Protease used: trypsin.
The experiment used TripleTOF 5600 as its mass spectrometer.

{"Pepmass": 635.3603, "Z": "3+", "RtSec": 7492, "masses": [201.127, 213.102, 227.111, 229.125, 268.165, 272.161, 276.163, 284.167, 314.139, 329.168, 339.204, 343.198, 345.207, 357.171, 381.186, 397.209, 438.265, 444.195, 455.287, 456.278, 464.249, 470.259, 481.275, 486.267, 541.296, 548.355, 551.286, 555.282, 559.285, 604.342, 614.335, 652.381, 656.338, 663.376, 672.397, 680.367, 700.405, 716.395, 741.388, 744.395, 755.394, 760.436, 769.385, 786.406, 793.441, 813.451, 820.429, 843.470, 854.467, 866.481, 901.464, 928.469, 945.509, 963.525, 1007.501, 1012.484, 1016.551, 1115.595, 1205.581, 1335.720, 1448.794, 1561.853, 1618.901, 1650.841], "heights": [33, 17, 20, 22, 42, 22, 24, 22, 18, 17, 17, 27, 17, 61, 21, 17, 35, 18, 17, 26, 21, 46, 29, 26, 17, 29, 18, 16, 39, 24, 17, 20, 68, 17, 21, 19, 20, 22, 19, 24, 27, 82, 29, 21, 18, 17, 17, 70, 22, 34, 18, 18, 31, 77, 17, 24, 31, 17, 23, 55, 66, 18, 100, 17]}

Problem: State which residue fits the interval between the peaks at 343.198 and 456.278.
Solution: Peak-to-peak difference 113.080; matches leucine or isoleucine (L/I), residue mass 113.084.

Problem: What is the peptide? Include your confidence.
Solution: ATLGLIESRPPLPPGETR, probability 0.99

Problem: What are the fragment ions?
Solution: b3-H2O = 268.17, int. TLG = 272.16, y2 = 276.16, b4 = 343.20, b5-H2O = 438.27, b5 = 456.28, int. IESR = 486.27, y5 = 559.29, y6 = 656.34, y13-NH3^2+ = 716.40, y8 = 866.48, y9-H2O = 945.51, y9 = 963.53, y12 = 1335.72, y13 = 1448.79, y14 = 1561.85, y15 = 1618.90